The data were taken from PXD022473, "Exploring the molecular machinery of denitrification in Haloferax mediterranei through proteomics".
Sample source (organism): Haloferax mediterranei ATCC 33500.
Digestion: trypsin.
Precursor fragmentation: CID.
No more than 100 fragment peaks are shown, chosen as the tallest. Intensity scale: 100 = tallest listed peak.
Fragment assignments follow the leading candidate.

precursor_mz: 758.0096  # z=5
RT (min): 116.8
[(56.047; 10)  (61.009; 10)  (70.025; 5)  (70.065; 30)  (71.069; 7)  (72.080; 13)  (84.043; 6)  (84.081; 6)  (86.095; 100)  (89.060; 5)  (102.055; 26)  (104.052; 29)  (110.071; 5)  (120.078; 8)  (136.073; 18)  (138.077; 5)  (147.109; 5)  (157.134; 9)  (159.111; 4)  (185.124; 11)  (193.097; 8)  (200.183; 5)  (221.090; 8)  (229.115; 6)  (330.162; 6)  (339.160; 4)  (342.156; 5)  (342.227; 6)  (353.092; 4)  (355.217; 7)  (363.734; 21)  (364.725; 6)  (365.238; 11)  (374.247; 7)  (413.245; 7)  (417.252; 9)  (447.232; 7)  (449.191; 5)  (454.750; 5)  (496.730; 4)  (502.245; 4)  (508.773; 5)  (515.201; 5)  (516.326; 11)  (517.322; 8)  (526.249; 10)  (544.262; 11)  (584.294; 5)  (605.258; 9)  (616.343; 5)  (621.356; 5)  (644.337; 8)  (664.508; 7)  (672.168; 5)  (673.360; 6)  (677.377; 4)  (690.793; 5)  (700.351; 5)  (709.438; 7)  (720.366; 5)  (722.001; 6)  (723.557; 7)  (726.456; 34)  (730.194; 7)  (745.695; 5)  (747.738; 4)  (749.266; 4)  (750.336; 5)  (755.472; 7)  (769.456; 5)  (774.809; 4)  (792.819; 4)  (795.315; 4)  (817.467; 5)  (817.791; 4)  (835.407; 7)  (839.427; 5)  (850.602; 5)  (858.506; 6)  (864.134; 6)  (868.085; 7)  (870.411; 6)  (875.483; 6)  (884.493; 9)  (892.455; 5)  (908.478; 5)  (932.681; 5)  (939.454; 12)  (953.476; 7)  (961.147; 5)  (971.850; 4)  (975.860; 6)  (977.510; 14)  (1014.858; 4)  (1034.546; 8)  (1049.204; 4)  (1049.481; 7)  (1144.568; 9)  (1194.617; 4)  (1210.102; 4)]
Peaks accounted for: y3 (417.252), y4 (516.326), y6 (726.456), y6(2+) (363.734), y21(3+) (817.467), y23(3+) (875.483), b5 (544.262), b7 (700.351), b10 (1049.481), y6-NH3 (709.438), y6-NH3(2+) (355.217), b5-H2O (526.249), a2 (157.134), imm. P (70.065), imm. V (72.080), imm. L/I (86.095), imm. E (102.055), imm. M (104.052), imm. H (110.071), imm. P isotope (71.069)
Proposed peptide: LAETEVGYEGISSVLLTHLHLDHVSDLMPLVK[Carbamyl]AR, probability 0.35
Measured neutral mass: 3785.012 Da